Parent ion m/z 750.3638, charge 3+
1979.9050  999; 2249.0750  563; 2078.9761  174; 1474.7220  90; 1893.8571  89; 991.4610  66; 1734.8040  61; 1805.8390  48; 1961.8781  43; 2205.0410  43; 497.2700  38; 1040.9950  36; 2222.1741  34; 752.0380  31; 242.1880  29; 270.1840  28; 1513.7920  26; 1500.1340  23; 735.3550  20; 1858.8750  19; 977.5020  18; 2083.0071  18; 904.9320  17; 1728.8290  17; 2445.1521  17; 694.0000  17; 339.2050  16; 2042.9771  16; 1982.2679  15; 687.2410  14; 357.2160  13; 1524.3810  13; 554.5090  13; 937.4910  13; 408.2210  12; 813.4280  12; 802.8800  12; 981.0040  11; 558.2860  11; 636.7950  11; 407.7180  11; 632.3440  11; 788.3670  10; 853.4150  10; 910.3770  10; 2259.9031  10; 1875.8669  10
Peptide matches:
#1 [Carbamidomethyl]-IVSSAMEPDREYHFGQAVR, 0.35
#2 another sequence or form, 0.65
Explained peaks:
y7++ 407.7180
y8 977.5020
y12 1474.7220
y14 1734.8040
y15 1805.8390
y17 1979.9050
y18 2078.9761
b2 270.1840
b3 357.2160
b11++ 636.7950
y16-NH3 1875.8669
y17-H2O 1961.8781
b3-H2O 339.2050
b5-H2O 497.2700
a2 242.1880
precursor 2249.0750

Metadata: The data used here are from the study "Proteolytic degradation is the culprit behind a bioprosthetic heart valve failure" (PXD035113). The sample is from Homo sapiens. Protease used: trypsin. The measurements were made on maXis.